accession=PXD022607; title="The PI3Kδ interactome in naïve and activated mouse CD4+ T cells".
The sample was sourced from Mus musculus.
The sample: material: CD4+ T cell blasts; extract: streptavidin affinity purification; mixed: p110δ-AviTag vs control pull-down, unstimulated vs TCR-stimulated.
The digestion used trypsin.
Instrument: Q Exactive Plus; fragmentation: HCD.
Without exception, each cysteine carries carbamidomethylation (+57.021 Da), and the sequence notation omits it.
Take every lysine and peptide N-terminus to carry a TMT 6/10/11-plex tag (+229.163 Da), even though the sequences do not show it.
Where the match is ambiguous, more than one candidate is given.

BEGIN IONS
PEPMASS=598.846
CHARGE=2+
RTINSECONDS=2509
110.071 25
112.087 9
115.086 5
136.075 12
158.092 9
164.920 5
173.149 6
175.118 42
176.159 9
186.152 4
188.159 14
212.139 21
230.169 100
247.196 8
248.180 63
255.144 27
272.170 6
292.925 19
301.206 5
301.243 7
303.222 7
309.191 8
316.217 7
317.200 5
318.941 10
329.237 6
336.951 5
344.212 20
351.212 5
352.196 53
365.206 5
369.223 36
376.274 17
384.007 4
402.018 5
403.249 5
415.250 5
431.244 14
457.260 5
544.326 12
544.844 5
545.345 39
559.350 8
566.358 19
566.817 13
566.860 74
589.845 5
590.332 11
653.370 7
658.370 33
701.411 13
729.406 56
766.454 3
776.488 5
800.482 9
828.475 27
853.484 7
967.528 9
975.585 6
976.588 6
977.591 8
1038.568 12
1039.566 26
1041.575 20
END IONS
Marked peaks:
ion	m/z
y1	175.12
y2	272.17
y3	369.22
y6	653.37
y7	766.45
y8	853.48
b1	344.21
b2	431.24
b3	544.33
b4	658.37
b5	729.41
b6	828.48
y1-NH3	158.09
y2-NH3	255.14
y3-H2O	351.21
y3-NH3	352.20
a1	316.22
a2	403.25
a5	701.41
a6	800.48
precursor-H2O 2+	589.85
precursor-NH3 2+	590.33
imm(R-NH3)	112.09
tag ion	230.17
Ranked matches:
* NSLNAVPPR (99%)
Modified residues: only the fixed ones
Elemental formula: C49[13C]4H90N15[15N]O15
Calculated monoisotopic mass: 1195.6876 Da
Explained intensity: 49%
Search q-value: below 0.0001
Protein match: FYN-binding protein 1 (Fyb1, O35601)
Residues: 567-575
Species: Mus musculus